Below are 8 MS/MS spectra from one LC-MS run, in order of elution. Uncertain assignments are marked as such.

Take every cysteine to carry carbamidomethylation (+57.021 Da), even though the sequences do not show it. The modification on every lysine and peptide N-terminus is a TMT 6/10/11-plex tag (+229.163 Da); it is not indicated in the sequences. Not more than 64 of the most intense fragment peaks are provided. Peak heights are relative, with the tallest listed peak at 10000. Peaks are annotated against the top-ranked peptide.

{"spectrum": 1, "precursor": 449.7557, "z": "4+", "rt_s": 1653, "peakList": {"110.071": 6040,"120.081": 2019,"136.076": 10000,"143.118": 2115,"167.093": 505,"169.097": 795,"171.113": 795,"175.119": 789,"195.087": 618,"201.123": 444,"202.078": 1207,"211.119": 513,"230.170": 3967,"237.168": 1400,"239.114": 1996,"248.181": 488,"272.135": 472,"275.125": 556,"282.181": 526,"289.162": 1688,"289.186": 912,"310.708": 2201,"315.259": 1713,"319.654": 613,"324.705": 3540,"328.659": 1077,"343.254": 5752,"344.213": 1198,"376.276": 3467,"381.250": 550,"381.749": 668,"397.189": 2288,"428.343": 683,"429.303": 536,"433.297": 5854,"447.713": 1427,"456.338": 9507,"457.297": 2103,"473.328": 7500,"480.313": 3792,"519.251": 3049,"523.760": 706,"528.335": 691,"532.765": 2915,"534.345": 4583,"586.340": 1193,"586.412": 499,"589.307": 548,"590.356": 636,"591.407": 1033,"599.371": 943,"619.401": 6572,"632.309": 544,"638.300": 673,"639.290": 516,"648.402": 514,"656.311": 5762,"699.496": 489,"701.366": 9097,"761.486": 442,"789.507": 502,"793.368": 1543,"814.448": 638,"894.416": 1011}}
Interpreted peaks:
- 175.12: y(1)
- 289.16: y(2)
- 519.25: y(4)
- 656.31: y(5)
- 328.66: y(5)²⁺
- 793.37: y(6)
- 397.19: y(6)²⁺
- 894.42: y(7)
- 447.71: y(7)²⁺
- 532.77: y(9)²⁺
- 589.31: y(10)²⁺
- 343.25: b(1)
- 456.34: b(2)
- 619.40: b(3)
- 789.51: b(5)
- 272.14: y(2)-NH3
- 638.30: y(5)-H2O
- 639.29: y(5)-NH3
- 319.65: y(5)-H2O²⁺
- 523.76: y(9)-H2O²⁺
- 315.26: a(1)
- 428.34: a(2)
- 591.41: a(3)
- 143.12: internal IG-CO
- 171.11: internal IG
- 211.12: internal TH-CO
- 239.11: internal TH
- 275.13: internal HH
- 110.07: imm(H)
- 136.08: imm(Y)
- 230.17: whole tag
Peptide call: ILYIGITHHTENR
Reliability: 0.99
Elemental formula: C78[13C]4H131N22[15N]O22
Cleavages seen: 11 of 12
From protein: Peptidase (EG352_02735, A0AAD0YST0)

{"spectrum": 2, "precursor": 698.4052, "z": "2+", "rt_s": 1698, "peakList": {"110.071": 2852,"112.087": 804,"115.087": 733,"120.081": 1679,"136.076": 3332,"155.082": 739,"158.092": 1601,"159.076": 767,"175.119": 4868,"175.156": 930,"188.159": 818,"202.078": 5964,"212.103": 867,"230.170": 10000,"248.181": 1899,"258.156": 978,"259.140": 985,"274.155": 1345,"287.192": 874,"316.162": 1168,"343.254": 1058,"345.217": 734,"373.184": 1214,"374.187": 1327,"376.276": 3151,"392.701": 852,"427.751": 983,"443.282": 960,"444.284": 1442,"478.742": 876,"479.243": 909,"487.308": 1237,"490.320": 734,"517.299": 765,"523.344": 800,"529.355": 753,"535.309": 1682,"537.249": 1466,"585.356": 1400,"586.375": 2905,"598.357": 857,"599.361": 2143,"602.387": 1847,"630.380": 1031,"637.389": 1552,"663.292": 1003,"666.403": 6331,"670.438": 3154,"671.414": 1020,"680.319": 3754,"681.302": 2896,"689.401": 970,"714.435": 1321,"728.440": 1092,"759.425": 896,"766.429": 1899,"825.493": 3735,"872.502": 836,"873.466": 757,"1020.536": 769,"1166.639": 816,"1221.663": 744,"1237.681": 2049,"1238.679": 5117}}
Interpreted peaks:
- 376.28: y(1)
- 523.34: y(2)
- 637.39: y(3)
- 766.43: y(4)
- 343.25: b(1)
- 630.38: b(3)
- 759.43: b(4)
- 873.47: b(5)
- 1020.54: b(6)
- 602.39: a(3)
- 689.40: p-H2O²⁺
- 120.08: imm(F)
- 230.17: whole tag
Peptide call: LTWENFK
Reliability: 0.50

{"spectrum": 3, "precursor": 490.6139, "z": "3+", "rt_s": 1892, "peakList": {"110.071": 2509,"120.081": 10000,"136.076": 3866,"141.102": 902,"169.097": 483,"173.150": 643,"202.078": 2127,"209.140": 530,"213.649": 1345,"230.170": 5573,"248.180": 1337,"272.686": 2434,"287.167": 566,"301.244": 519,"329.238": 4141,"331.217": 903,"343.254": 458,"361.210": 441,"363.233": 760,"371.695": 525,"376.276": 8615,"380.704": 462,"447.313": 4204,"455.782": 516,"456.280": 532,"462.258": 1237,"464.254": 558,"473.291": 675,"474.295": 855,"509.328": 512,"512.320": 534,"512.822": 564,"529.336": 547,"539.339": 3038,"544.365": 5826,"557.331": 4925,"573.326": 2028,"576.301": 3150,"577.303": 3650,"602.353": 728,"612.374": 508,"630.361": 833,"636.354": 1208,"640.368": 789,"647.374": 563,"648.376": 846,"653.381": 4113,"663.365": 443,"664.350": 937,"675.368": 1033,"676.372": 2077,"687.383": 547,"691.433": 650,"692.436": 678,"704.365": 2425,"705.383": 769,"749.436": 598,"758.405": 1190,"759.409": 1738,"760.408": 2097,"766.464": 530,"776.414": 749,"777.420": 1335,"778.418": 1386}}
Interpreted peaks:
- 376.28: y(1)
- 539.34: y(2)
- 653.38: y(3)
- 766.46: y(4)
- 329.24: b(1)
- 573.33: b(3)
- 704.37: b(4)
- 636.35: y(3)-NH3
- 749.44: y(4)-NH3
- 509.33: b(3)-CH4SO
- 640.37: b(4)-CH4SO
- 301.24: a(1)
- 676.37: a(4)
- 136.08: imm(Y)
- 230.17: whole tag
Peptide call: VPM(ox)MINYK
Reliability: 0.70
Other possibilities: VPMM(ox)INYK (0.25)
The doubt is over which residue is modified.

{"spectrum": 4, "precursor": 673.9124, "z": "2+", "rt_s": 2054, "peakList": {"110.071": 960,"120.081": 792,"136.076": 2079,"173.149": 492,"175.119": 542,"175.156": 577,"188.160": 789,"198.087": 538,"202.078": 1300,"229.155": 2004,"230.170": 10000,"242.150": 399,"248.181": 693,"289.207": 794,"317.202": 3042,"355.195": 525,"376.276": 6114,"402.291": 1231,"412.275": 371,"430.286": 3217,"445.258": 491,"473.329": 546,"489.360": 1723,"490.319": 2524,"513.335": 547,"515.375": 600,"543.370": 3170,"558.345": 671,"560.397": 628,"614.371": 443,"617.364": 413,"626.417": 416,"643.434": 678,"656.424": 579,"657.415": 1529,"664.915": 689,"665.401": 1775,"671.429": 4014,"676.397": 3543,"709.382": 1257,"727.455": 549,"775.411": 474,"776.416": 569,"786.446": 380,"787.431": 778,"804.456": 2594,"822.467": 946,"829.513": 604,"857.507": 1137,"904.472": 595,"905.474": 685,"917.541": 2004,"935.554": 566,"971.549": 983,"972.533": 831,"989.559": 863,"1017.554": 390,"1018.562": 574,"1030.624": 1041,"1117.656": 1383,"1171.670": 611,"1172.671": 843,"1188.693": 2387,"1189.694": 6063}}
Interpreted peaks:
- 376.28: y(1)
- 490.32: y(2)
- 676.40: y(3)
- 804.46: y(4)
- 917.54: y(5)
- 1030.62: y(6)
- 317.20: b(1)
- 430.29: b(2)
- 543.37: b(3)
- 671.43: b(4)
- 857.51: b(5)
- 971.55: b(6)
- 786.45: y(4)-H2O
- 787.43: y(4)-NH3
- 412.28: b(2)-H2O
- 289.21: a(1)
- 402.29: a(2)
- 515.38: a(3)
- 643.43: a(4)
- 829.51: a(5)
- 665.40: p-NH3²⁺
- 242.15: internal LQ
- 230.17: whole tag
Peptide call: SLLQWNK
Reliability: 0.95
Elemental formula: C57[13C]8H105N13[15N]2O15
Cleavages seen: 6 of 6

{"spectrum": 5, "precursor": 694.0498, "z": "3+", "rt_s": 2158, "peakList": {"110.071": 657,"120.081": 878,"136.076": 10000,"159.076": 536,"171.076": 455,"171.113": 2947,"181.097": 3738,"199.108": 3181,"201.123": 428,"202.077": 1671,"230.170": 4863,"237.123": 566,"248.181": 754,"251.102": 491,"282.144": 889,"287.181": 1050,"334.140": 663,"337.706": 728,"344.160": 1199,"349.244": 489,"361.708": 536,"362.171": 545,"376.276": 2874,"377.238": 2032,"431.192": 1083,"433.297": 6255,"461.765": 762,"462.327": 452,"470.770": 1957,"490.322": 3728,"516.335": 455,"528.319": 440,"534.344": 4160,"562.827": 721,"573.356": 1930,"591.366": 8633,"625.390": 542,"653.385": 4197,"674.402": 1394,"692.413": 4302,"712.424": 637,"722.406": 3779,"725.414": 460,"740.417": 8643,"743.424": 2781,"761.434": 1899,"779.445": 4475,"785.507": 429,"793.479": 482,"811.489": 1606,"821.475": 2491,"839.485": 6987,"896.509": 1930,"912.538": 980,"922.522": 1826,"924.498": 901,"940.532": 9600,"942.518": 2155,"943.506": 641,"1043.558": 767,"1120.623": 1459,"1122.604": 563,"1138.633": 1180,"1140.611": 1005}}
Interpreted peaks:
- 376.28: y(1)
- 433.30: y(2)
- 534.34: y(3)
- 591.37: y(4)
- 692.41: y(5)
- 779.45: y(6)
- 1043.56: y(8)
- 1140.61: y(9)
- 377.24: b(1)
- 490.32: b(2)
- 653.39: b(3)
- 740.42: b(4)
- 839.49: b(5)
- 940.53: b(6)
- 1138.63: b(8)
- 516.34: y(3)-H2O
- 573.36: y(4)-H2O
- 287.18: y(4)-H2O²⁺
- 674.40: y(5)-H2O
- 337.71: y(5)-H2O²⁺
- 761.43: y(6)-H2O
- 924.50: y(7)-H2O
- 1122.60: y(9)-H2O
- 722.41: b(4)-H2O
- 821.48: b(5)-H2O
- 922.52: b(6)-H2O
- 1120.62: b(8)-H2O
- 349.24: a(1)
- 462.33: a(2)
- 625.39: a(3)
- 712.42: a(4)
- 811.49: a(5)
- 912.54: a(6)
- 159.08: internal TG
- 171.11: internal TP-CO
- 181.10: internal TP-H2O
- 199.11: internal TP
- 201.12: internal VT
- 251.10: internal YS
- 344.16: internal PTY-H2O
- 362.17: internal PTY
- 120.08: imm(F)
- 136.08: imm(Y)
- 230.17: whole tag
Peptide call: FLYSVTPTYSTGTGK
Reliability: 0.99
Elemental formula: C91[13C]8H152N18[15N]2O28
Cleavages seen: 14 of 14

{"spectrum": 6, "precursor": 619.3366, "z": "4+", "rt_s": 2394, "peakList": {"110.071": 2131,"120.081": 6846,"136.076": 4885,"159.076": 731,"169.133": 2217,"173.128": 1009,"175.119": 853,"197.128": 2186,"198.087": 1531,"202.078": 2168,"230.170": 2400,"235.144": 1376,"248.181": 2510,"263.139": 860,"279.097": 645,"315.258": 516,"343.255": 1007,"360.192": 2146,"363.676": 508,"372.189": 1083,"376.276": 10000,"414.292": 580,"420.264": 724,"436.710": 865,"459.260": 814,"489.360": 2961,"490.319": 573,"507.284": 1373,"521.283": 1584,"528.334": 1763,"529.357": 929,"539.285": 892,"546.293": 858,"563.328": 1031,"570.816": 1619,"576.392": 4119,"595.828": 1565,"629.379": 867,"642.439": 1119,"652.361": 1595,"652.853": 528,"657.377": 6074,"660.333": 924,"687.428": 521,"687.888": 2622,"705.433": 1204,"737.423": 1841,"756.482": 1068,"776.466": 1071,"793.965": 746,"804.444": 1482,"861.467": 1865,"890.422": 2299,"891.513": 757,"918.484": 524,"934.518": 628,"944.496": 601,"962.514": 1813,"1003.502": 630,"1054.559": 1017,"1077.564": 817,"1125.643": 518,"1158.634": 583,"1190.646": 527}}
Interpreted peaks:
- 376.28: y(1)
- 489.36: y(2)
- 576.39: y(3)
- 705.43: y(4)
- 776.47: y(5)
- 1054.56: y(7)
- 343.26: b(1)
- 414.29: b(2)
- 528.33: b(3)
- 657.38: b(4)
- 804.44: b(5)
- 861.47: b(6)
- 962.51: b(7)
- 1158.63: b(9)
- 687.43: y(4)-H2O
- 944.50: b(7)-H2O
- 315.26: a(1)
- 629.38: a(4)
- 934.52: a(7)
- 159.08: internal GT
- 169.13: internal PV-CO
- 197.13: internal PV
- 235.14: internal VY-CO
- 263.14: internal VY
- 279.10: internal YD
- 360.19: internal PVY
- 459.26: internal PVYV
- 120.08: imm(F)
- 136.08: imm(Y)
- 230.17: whole tag
Peptide call: IANEFGTPVYVYDAESIK
Reliability: 0.99
Elemental formula: C109[13C]8H178N22[15N]2O34
Cleavages seen: 14 of 17

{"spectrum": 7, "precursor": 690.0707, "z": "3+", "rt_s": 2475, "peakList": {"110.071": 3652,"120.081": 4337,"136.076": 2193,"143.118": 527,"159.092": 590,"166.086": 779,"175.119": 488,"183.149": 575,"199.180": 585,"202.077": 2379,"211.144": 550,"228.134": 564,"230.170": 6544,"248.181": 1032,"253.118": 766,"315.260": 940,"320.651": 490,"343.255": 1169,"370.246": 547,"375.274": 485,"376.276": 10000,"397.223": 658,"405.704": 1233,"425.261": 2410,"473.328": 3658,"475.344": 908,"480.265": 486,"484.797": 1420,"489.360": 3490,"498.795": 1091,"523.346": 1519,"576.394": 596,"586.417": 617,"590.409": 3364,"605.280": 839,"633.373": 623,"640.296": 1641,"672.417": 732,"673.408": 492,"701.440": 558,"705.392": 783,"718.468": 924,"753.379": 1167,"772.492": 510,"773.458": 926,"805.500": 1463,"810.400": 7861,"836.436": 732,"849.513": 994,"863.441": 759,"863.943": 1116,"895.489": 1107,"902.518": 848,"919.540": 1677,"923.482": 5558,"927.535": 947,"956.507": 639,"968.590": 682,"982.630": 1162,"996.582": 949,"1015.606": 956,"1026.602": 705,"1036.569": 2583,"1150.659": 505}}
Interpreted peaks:
- 376.28: y(1)
- 489.36: y(2)
- 590.41: y(3)
- 718.47: y(4)
- 805.50: y(5)
- 919.54: y(6)
- 480.27: b(2)
- 640.30: b(3)
- 753.38: b(4)
- 810.40: b(5)
- 923.48: b(6)
- 1036.57: b(7)
- 701.44: y(4)-NH3
- 902.52: y(6)-NH3
- 1015.61: y(7)-NH3
- 895.49: a(6)
- 228.13: internal LN
- 136.08: imm(Y)
- 230.17: whole tag
Peptide call: SYCLGILLNSQTIK
Reliability: 0.90
Elemental formula: C87[13C]8H160N20[15N]2O26S
Cleavages seen: 12 of 13

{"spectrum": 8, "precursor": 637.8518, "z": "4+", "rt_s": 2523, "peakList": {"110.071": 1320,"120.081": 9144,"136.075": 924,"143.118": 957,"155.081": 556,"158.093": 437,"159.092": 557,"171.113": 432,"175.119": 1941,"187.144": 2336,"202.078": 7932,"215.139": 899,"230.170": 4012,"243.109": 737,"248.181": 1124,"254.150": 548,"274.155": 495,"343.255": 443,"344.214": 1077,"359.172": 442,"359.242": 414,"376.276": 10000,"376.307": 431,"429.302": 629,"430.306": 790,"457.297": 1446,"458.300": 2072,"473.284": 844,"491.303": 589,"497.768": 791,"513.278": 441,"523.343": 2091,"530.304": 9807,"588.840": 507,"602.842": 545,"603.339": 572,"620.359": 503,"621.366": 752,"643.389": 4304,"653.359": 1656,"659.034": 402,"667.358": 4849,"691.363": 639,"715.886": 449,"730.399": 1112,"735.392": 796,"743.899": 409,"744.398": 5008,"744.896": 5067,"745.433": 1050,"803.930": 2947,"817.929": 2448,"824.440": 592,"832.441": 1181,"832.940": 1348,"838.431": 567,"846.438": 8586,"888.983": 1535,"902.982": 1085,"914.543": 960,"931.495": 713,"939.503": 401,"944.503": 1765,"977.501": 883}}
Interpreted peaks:
- 175.12: y(1)
- 359.24: y(3)
- 473.28: y(4)
- 530.30: y(5)
- 643.39: y(6)
- 914.54: y(9)
- 691.36: b(4)
- 838.43: b(5)
- 497.77: b(6)²⁺
- 602.84: b(8)²⁺
- 667.36: b(9)²⁺
- 715.89: b(10)²⁺
- 744.40: b(11)²⁺
- 817.93: b(12)²⁺
- 846.44: b(13)²⁺
- 902.98: b(14)²⁺
- 158.09: y(1)-NH3
- 513.28: y(5)-NH3
- 977.50: b(6)-NH3
- 735.39: b(11)-H2O²⁺
- 944.50: b(15)-H2O²⁺
- 143.12: internal GL-CO
- 155.08: internal PG
- 171.11: internal GL
- 187.14: internal LT-CO
- 215.14: internal LT
- 243.11: internal GNA
- 359.17: internal PGFG
- 120.08: imm(F)
- 230.17: whole tag
- 603.34: b(8)²⁺+i
- 744.90: b(11)²⁺+i
Peptide call: GQFEFRPLEPGFGLTIGNALR
Reliability: 0.99
Elemental formula: C115[13C]4H183N30[15N]O31
Cleavages seen: 15 of 20

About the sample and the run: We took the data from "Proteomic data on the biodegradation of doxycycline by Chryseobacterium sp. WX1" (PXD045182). The analysed material came from Chryseobacterium sp. P567. Sample conditions: strain: WX1; material: cells; time: 24 h; medium: doxycycline degradation medium. The digestion used trypsin. Precursors were fragmented using HCD; instrument: Orbitrap Exploris 480.